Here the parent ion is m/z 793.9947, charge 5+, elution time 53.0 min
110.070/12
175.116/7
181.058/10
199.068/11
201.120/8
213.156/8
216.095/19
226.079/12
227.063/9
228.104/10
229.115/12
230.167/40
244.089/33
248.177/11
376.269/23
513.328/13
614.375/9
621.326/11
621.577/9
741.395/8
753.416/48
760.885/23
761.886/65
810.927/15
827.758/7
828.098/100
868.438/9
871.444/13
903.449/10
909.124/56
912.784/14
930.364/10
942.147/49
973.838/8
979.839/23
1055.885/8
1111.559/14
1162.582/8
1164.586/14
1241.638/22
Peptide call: NETGGGEGVEVLVNEPYEK(tmt)DDGEK(tmt)GQYTHK(tmt) (probable, 90%)
Modifications: a TMT 6/10/11-plex tag on K19, a TMT 6/10/11-plex tag on K24 and a TMT 6/10/11-plex tag on K30
Formula: C163[13C]12H272N41[15N]3O60
Theoretical neutral mass: 3964.9899 Da
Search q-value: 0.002
Source protein: Phosphatidylinositol transfer protein alpha isoform (Pitpna, P53810)
Residues: 32-61
Taxon: Mus musculus
Neutral mass: 3964.937 Da
Ions assigned:
m/z 110.07: immonium H
m/z 201.12: int(VE-CO)
m/z 213.16: int(VL)
m/z 216.10: a2+
m/z 226.08: b2-H2O+
m/z 227.06: b2-NH3+
m/z 229.12: int(VE)
m/z 230.17: intact tag
m/z 244.09: b2+
m/z 376.27: y1+
m/z 513.33: y2+
m/z 614.38: y3+
m/z 741.40: y13+++
m/z 753.42: y9++
m/z 810.93: y10++
m/z 828.10: y15+++
m/z 868.44: y11++
m/z 909.12: y17+++
m/z 930.36: b10+
m/z 942.15: y18+++
m/z 979.84: y19+++
m/z 1055.89: y21+++
m/z 1241.64: y15++

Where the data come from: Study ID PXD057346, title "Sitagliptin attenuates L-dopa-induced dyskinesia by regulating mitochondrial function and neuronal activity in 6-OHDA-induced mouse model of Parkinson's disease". Taxon: Mus musculus. Sample details: run type: fraction series; material: striatum; mixed conditions: vehicle + L-dopa and sitagliptin + L-dopa; fraction: fraction 01. Digestion of the proteins employed trypsin. The mass spectrometer used was Orbitrap Exploris 240, with HCD as the fragmentation method.